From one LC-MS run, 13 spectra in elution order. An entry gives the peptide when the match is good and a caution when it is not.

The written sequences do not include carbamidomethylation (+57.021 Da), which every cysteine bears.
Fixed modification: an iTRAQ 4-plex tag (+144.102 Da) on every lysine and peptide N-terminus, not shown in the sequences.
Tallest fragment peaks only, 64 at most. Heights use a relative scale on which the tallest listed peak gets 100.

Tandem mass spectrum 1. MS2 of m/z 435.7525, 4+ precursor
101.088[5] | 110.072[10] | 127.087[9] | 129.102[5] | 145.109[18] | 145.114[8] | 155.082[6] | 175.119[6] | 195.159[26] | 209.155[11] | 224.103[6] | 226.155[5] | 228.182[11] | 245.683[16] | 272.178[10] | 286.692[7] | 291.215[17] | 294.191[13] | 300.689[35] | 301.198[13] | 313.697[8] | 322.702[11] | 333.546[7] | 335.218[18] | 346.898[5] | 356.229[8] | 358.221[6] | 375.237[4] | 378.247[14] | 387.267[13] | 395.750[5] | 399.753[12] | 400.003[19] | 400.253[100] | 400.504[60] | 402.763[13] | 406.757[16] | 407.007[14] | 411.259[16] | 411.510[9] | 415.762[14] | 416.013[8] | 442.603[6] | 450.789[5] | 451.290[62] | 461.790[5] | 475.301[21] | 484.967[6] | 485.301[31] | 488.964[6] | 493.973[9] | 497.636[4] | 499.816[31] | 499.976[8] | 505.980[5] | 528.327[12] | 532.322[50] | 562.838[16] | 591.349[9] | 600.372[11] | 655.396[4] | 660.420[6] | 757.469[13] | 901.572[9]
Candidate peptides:
* KTS[+79.9663]GPPKGPSK | 0.90
* KT[+79.9663]SGPPKGPSK | 0.10
Peaks accounted for for the leading candidate:
ion	m/z
y6^2	451.29
y4	532.32
y7^2	499.82
y3	475.30
tag ion	145.11
y1	291.22
precursor-H3PO4^4	411.26
y9-H3PO4^2	562.84
y2	378.25
b3-H3PO4^2	294.19
y6^3	301.20
y5^2	402.76
y8^2	528.33
b4-H3PO4^2	322.70
b1^2	209.16
precursor-H3PO4^4 13C	411.51
y6	901.57
y7^3	333.55

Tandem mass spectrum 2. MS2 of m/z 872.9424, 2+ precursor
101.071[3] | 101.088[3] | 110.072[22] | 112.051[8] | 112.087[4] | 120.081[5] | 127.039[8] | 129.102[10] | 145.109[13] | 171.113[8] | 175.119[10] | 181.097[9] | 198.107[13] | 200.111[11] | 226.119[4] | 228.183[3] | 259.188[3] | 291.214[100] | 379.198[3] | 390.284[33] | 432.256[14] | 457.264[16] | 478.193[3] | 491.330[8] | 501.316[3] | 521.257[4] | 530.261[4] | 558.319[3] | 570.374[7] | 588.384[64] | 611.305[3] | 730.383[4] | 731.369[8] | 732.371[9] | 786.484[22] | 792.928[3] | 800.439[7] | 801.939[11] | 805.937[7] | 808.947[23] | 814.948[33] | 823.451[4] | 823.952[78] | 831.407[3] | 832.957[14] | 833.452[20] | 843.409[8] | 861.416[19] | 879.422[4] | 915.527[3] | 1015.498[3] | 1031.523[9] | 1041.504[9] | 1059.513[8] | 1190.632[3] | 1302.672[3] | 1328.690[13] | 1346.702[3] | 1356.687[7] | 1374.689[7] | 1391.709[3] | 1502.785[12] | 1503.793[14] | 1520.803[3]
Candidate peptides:
* RSS[+79.9663]TSSEPTPTVK | 0.50
* RS[+79.9663]STSSEPTPTVK | 0.30
* RSSTSS[+79.9663]EPTPTVK | 0.10
* RSSTS[+79.9663]SEPTPTVK | 0.05
Peaks accounted for for the leading candidate:
ion	m/z
y1	291.21
precursor-H3PO4^2	823.95
y4	588.38
y2	390.28
y6	786.48
b7-H3PO4	861.42
b3-H3PO4	457.26
tag ion	145.11
b6-H3PO4	732.37
y3	491.33
b9-H3PO4	1059.51
y4-H2O	570.37
b12-H3PO4	1356.69
b9-H3PO4^2	530.26
imm R-NH3	112.09
y10	1190.63
y12-H3PO4	1346.70
y7	915.53

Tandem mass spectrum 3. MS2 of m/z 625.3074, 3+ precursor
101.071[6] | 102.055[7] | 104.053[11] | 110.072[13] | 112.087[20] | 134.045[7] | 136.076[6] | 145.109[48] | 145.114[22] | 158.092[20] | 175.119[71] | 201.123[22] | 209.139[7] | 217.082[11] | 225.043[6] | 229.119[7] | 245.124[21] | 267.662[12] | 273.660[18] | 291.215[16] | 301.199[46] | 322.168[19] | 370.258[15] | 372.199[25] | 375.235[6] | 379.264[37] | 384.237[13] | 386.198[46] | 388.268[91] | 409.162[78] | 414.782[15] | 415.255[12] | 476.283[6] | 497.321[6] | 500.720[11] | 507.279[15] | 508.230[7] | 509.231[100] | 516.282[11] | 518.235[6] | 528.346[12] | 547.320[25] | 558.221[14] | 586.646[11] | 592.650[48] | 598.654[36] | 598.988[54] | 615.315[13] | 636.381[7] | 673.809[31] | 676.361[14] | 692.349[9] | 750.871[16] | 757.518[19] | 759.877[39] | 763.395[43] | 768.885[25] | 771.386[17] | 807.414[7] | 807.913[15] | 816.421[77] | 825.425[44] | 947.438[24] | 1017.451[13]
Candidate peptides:
* LGS[+79.9663]LSARSDSEATISR | 0.45
* LGSLSARS[+79.9663]DSEATISR | 0.45
Peaks accounted for for the leading candidate:
ion	m/z
y1	175.12
tag ion	145.11
precursor-H3PO4^3	592.65
y7	763.40
y15-H3PO4^2	759.88
y5	547.32
y9-H2O	947.44
y2-NH3	245.12
y1-NH3	158.09
imm R-NH3	112.09
b9-H3PO4^2	507.28
y6	676.36
b3-H3PO4	384.24
b11-H3PO4^2	615.32
imm E	102.06
y4	476.28
y3	375.24
b4-H3PO4	497.32

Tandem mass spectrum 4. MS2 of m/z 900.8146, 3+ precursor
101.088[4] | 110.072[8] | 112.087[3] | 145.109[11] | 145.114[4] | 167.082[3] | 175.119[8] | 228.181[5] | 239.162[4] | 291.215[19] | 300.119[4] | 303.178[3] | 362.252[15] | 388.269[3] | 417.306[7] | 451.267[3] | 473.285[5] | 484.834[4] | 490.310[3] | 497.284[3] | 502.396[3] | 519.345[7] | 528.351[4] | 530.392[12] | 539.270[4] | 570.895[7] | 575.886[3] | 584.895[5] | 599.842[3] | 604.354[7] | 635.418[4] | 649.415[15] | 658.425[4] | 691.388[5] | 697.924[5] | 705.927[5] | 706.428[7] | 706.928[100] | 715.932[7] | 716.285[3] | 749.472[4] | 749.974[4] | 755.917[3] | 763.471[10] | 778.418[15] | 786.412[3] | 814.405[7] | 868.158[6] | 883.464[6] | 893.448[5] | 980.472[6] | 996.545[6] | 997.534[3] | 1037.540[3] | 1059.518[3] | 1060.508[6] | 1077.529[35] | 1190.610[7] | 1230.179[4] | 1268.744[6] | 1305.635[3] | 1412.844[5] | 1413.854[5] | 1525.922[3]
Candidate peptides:
* KLPS[+79.9663]KSLEDIPSDSSNQAK | 0.90
* KLPSKS[+79.9663]LEDIPSDSSNQAK | 0.05
Peaks accounted for for the leading candidate:
ion	m/z
b9-H3PO4^2	706.93
y9	1077.53
y1	291.22
b8-H3PO4^2	649.42
y6	778.42
y2	362.25
b2	530.39
tag ion	145.11
b10-H3PO4^2	763.47
y10	1190.61
y4	604.35
b1	417.31
y9-NH3	1060.51
y8	980.47
precursor-H3PO4^3	868.16
y7	893.45
y3-NH3	473.29
b7-H3PO4^2	584.90
y5	691.39
b9-H3PO4 13C	1413.85
b9-H3PO4	1412.84
b5-H3PO4^2	484.83
y9^2	539.27
b6-H3PO4^2	528.35
int(PSD)	300.12
a2	502.40
b9^2	755.92
y9-H2O	1059.52
y11	1305.64
y3	490.31
b10-H3PO4	1525.92

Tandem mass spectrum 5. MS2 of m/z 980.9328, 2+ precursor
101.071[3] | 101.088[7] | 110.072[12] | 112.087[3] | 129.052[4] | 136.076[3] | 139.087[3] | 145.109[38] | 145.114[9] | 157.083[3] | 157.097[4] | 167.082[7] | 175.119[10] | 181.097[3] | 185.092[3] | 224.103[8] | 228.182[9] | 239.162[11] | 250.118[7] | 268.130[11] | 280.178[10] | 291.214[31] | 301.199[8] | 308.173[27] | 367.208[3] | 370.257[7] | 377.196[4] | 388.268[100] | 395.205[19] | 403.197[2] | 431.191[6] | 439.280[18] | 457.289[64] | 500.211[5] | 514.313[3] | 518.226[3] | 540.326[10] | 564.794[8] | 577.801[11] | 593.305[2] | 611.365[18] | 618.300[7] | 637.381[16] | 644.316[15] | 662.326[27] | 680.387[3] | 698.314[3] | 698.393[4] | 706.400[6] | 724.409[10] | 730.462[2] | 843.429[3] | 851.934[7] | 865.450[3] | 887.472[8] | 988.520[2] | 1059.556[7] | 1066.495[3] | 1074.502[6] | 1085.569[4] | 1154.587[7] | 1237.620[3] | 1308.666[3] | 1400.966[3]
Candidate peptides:
* YSPTS[+79.9663]PTYSPTS[+79.9663]PK | 0.65
* YSPTSPTYS[+79.9663]PTS[+79.9663]PK | 0.25
Peaks accounted for for the leading candidate:
ion	m/z
y2	388.27
y3-H3PO4	457.29
tag ion	145.11
y1	291.21
b5-H3PO4	662.33
b1	308.17
b2	395.21
a1	280.18
int(SP-H2O)	167.08
y2-H2O	370.26
int(SP-CO)	157.10
b2-H2O	377.20
imm Y	136.08
a2	367.21
int(SP)	185.09
b4	593.31

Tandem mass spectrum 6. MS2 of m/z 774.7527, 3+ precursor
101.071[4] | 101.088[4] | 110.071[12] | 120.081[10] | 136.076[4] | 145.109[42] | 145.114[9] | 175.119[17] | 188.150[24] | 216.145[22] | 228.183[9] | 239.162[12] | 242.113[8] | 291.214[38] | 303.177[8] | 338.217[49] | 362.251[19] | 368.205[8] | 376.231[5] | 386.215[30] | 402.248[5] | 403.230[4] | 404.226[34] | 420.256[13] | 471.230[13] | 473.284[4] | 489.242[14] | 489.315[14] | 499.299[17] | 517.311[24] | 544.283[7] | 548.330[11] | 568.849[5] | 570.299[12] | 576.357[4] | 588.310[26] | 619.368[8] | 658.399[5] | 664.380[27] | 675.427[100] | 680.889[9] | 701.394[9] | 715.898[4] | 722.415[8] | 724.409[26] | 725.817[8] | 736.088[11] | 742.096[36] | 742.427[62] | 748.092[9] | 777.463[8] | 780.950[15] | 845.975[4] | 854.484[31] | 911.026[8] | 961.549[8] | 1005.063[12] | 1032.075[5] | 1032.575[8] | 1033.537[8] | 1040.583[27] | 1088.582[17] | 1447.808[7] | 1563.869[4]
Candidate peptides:
* ASTIFLSKSQT[+79.9663]DVREK | 0.55
* ASTIFLSKS[+79.9663]QTDVREK | 0.40
Peaks accounted for for the leading candidate:
ion	m/z
y4	675.43
precursor-H3PO4^3 13C	742.43
y4^2	338.22
tag ion	145.11
y1	291.21
precursor-H3PO4^3	742.10
b3	404.23
y12-H3PO4^2	854.48
b3-H2O	386.22
b5	664.38
y10-H3PO4^2	724.41
b4	517.31
a1	188.15
b1	216.15
b4-H2O	499.30
y8-H3PO4	1088.58
y11-H3PO4^2	780.95
a4	489.32
y2	420.26
y15-H3PO4^2	1005.06
imm F	120.08
y9-H3PO4^2	680.89
b2	303.18
y13-H3PO4^2	911.03
y14-H3PO4^2	961.55
b6	777.46
y10-H3PO4	1447.81
a3	376.23
y2-H2O	402.25
y4-NH3	658.40
b8^2	568.85
imm Q	101.07
y2-NH3	403.23
y3	576.36

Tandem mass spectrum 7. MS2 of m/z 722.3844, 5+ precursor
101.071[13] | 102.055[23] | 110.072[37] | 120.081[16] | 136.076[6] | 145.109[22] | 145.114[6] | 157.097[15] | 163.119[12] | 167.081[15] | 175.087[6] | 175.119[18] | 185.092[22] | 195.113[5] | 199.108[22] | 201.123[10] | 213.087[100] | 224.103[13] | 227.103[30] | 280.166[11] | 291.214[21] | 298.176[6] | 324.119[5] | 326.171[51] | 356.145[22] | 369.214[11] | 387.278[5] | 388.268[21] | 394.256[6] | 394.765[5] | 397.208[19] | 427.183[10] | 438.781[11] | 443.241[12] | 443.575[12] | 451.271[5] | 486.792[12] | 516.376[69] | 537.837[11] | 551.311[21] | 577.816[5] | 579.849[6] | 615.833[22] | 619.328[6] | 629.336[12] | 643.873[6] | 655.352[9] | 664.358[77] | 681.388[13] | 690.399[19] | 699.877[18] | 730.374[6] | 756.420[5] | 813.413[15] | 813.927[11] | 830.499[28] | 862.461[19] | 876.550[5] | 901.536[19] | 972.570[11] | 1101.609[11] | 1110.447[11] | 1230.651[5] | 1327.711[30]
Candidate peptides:
* VKPPPS[+79.9663]PTTEGPSLQPDLAPEEAAGTQRPK | 0.98
Peaks accounted for:
ion	m/z
int(PD)	213.09
y11^2	664.36
b2	516.38
int(PDL)	326.17
int(PE)	227.10
y11	1327.71
y6	830.50
imm E	102.06
int(PT)	199.11
int(PEE)	356.15
y10^2	615.83
tag ion	145.11
int(PS)	185.09
y1	291.21
y2	388.27
y9^2	551.31
int(PDLA)	397.21
y7	901.54
y15^2	862.46
y12^2	699.88
int(PS-H2O)	167.08
int(PS-CO)	157.10
b13-H2O^2	813.41
b11-H3PO4^2	681.39
imm Q	101.07
y11^3 13C	443.58
y11^3	443.24
y8^2	486.79
y9	1101.61
b6-H3PO4^2	438.78
b8-H3PO4^2	537.84
int(PSL-H2O)	280.17
y14^2	813.93
y8	972.57
int(APEE)	427.18
int(SL)	201.12
y11-H2O^2	655.35
int(PSL)	298.18
b11^2	730.37
b6-H3PO4	876.55
y10	1230.65
y13^2	756.42
b8-H2O^2	577.82
y7^2	451.27
int(PP)	195.11

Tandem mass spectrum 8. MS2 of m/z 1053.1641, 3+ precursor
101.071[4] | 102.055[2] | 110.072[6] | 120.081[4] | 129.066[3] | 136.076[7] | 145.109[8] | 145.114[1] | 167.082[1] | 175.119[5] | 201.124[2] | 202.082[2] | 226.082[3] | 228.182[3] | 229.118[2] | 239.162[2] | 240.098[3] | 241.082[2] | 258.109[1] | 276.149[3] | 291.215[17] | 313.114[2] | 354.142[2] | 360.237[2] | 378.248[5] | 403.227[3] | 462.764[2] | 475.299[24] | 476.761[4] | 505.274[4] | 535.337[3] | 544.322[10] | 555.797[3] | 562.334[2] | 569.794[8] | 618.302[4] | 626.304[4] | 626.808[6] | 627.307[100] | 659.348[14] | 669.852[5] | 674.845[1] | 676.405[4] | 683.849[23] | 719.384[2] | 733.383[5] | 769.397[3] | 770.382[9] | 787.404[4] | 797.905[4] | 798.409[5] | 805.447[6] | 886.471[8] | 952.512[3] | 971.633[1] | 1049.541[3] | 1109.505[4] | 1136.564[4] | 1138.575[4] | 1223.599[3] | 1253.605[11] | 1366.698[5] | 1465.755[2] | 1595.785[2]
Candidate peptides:
* MQKEFGEDLVEQNSSYVQDS[+79.9663]PSK | 0.99
Peaks accounted for:
ion	m/z
b8^2	627.31
y3	475.30
b9^2	683.85
y1	291.22
y5-H3PO4	659.35
b8	1253.61
y4-H3PO4	544.32
y7-H3PO4	886.47
tag ion	145.11
b7^2	569.79
imm Y	136.08
b4	805.45
y2	378.25
b9	1366.70
b10^2	733.38
b11^2 13C	798.41
imm Q	101.07
b5^2	476.76
b8-H2O^2	618.30
b11^2	797.91
y6-H3PO4	787.40
b6^2	505.27
b7	1138.58
imm F	120.08
b3	676.41
y9-H3PO4	1136.56
b5	952.51
y10-H3PO4	1223.60
b4^2	403.23
int(EQ-H2O)	240.10
y8-H3PO4	1049.54
b1	276.15
imm E	102.06
int(DL)	229.12
b10	1465.76
int(NS)	202.08
y2-H2O	360.24
int(DL-CO)	201.12
b9-H2O^2	674.85
int(EQ)	258.11

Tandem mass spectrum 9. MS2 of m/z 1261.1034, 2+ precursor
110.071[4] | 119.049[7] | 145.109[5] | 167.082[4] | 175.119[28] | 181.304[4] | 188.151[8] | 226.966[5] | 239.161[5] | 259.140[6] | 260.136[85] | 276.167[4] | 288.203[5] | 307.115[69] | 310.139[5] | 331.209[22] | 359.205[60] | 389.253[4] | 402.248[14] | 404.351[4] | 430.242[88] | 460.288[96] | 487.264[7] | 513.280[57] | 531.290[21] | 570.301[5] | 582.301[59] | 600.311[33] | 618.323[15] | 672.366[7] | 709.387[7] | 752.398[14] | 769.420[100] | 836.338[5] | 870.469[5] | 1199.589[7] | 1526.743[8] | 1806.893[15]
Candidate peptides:
* DVATSPIS[+79.9663]PTENNTTPPDALTR | 0.65
* DVATS[+79.9663]PISPTENNTTPPDALTR | 0.20
* DVATSPISPTENNT[+79.9663]TPPDALTR | 0.10
Peaks accounted for for the leading candidate:
ion	m/z
y7	769.42
y4	460.29
b3	430.24
b1	260.14
b2	359.21
b4-H2O	513.28
y11^2	600.31
y1	175.12
a2	331.21
b4	531.29
b5	618.32
a3	402.25
y7-NH3	752.40
y14	1526.74
y6	672.37
y2-NH3	259.14
tag ion	145.11
int(PPD)	310.14
y8	870.47
y3	389.25
y2	276.17

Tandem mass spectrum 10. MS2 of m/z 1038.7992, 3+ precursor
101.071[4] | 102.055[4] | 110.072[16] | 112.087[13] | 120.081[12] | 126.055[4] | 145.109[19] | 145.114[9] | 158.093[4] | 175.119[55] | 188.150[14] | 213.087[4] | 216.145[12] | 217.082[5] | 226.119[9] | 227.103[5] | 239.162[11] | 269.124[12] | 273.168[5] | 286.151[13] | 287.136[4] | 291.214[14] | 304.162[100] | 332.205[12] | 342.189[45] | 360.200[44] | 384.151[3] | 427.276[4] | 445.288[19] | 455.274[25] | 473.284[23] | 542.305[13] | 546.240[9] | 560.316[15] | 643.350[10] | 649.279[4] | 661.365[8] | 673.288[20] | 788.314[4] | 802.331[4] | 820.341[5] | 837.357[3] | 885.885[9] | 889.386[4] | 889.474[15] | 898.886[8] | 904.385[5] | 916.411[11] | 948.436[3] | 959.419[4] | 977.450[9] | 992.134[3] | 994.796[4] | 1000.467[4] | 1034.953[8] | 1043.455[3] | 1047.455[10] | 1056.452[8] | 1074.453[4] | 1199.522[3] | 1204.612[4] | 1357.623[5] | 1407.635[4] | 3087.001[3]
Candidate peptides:
* AGSISTLDSLDFARYS[+79.9663]DDGNRETDER | 0.65
* AGSISTLDSLDFARY[+79.9663]SDDGNRETDER | 0.15
* AGSISTLDS[+79.9663]LDFARYSDDGNRETDER | 0.05
Peaks accounted for for the leading candidate:
ion	m/z
y2	304.16
y1	175.12
b3-H2O	342.19
b3	360.20
b4-H2O	455.27
b4	473.28
a4	445.29
tag ion	145.11
b5	560.32
b8	889.47
a1	188.15
imm R-NH3	112.09
y2-H2O	286.15
b5-H2O	542.31
imm F	120.08
b1	216.15
a3	332.21
b6-H2O	643.35
y9^2	546.24
b6	661.37
b2	273.17
int(TD)	217.08
imm E	102.06
y5	649.28
y8-NH3	959.42
y9-NH3	1074.45
b11	1204.61
y2-NH3	287.14
y1-NH3	158.09

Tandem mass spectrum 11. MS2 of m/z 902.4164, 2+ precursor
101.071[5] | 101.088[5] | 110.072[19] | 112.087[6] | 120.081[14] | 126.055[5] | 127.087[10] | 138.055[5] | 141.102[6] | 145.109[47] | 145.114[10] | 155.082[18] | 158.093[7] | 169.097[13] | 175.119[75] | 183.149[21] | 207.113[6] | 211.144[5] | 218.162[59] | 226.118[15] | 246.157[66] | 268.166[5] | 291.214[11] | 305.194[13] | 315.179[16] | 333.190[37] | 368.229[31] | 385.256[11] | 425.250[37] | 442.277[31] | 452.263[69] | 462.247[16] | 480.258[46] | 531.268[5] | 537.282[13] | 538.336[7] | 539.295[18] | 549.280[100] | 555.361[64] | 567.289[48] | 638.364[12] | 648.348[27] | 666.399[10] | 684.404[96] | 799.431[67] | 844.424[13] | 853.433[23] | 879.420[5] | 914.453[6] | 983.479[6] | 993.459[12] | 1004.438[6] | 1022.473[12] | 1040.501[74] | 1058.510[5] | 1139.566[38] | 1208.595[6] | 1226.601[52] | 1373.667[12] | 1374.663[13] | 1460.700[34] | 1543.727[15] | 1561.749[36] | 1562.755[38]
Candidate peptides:
* TSFSVGS[+79.9663]DDELGPIR | 0.99
Peaks accounted for:
ion	m/z
b4-H2O	549.28
y6	684.40
y1	175.12
y10-H3PO4	1040.50
a3	452.26
y7	799.43
b1	246.16
y5	555.36
a1	218.16
y12-H3PO4	1226.60
b4	567.29
tag ion	145.11
b3	480.26
y11-H3PO4	1139.57
y4-NH3	425.25
b2	333.19
y14-H3PO4	1460.70
y3-NH3	368.23
y4	442.28
b5-H2O	648.35
precursor-H3PO4^2	853.43
int(PI-CO)	183.15
int(GP)	155.08
a4	539.30
b3-H2O	462.25
b2-H2O	315.18
imm F	120.08
a2	305.19
y13-H3PO4 13C	1374.66
y13-H3PO4	1373.67
y3	385.26
y6-H2O	666.40
int(GP-CO)	127.09
y5-NH3	538.34
y1-NH3	158.09
y8	914.45
imm R-NH3	112.09
y9-H3PO4	983.48
int(PI)	211.14
int(LGP)	268.17

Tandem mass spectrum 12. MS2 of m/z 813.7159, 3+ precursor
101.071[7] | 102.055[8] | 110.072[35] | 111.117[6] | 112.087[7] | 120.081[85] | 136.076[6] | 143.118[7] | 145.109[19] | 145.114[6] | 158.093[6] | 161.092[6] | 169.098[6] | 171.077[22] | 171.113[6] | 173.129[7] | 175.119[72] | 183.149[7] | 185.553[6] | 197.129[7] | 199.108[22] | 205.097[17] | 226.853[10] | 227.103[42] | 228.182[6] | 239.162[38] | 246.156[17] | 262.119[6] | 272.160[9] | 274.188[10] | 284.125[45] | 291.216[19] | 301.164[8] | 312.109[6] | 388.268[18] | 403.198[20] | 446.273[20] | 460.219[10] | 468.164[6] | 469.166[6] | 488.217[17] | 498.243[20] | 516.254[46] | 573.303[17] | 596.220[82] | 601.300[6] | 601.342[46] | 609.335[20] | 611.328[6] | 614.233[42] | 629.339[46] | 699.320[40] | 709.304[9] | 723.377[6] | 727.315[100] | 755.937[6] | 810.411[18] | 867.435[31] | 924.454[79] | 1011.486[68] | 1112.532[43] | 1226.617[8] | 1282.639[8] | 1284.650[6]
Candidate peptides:
* SS[+79.9663]SQIPEGFGLTSGGSNYSLAR | 0.60
* S[+79.9663]SSQIPEGFGLTSGGSNYSLAR | 0.35
Peaks accounted for for the leading candidate:
ion	m/z
b5	727.32
imm F	120.08
b4-H2O	596.22
y9	924.45
y1	175.12
y10	1011.49
b4-H3PO4	516.25
b5-H3PO4	629.34
int(PEG)	284.13
y11	1112.53
int(PE)	227.10
b4	614.23
a5	699.32
y8	867.44
int(PE-CO)	199.11
y5	609.34
y4	446.27
tag ion	145.11
y7	810.41
y2	246.16
int(PEGFG)	488.22
int(GF)	205.10
b5-H2O	709.30
int(GLT)	272.16
y13	1282.64
b2-H3PO4	301.16
imm E	102.06
imm R-NH3	112.09
int(GL-CO)	143.12
imm Q	101.07
y6	723.38
int(GFG)	262.12
y1-NH3	158.09
int(GL)	171.11
b3-H2O	468.16
imm Y	136.08
int(PEGFGL)	601.30

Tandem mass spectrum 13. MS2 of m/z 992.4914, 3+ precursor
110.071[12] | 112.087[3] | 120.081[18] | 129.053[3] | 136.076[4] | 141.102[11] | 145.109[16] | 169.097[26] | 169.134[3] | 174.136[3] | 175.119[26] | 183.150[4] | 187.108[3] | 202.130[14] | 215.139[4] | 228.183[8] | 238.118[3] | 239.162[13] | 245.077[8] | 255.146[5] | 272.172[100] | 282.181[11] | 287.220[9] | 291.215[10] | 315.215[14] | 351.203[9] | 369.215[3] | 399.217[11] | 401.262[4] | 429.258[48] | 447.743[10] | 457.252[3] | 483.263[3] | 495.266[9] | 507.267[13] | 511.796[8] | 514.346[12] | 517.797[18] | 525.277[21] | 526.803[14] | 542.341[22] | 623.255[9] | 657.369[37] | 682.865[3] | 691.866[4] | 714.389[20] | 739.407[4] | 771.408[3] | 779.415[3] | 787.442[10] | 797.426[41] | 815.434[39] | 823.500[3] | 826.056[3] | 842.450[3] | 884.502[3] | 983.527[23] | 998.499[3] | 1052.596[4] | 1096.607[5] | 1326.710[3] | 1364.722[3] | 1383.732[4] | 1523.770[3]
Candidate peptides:
* GLNLDGTPALSTLGGFS[+79.9663]PASKPSS[+79.9663]PR | 0.75
* GLNLDGTPALS[+79.9663]TLGGFSPASKPSS[+79.9663]PR | 0.10
* GLNLDGTPALST[+79.9663]LGGFSPASKPSS[+79.9663]PR | 0.10
Peaks accounted for for the leading candidate:
ion	m/z
y2	272.17
b3	429.26
b7-H2O	797.43
b7	815.43
b5	657.37
y1	175.12
int(PA)	169.10
b9	983.53
b4	542.34
y5-H3PO4	525.28
b6	714.39
imm F	120.08
tag ion	145.11
b2	315.22
y9-H3PO4^2	526.80
b1	202.13
a4	514.35
int(PA-CO)	141.10
int(PAL)	282.18
a7	787.44
y5	623.26
a2	287.22
y2-NH3	255.15
b10	1096.61
a3	401.26
y9-H3PO4	1052.60
int(TL)	215.14
int(PALS)	369.22
a1	174.14
y7-H3PO4	884.50
imm R-NH3	112.09

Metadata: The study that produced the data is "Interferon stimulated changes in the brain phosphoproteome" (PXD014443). In terms of species, the sample is from Mus musculus. Recorded for this sample: material: primary astrocytes; extract: singly phosphorylated peptides; fraction: 2. Proteins were proteolysed with trypsin. MS/MS acquired on Q Exactive.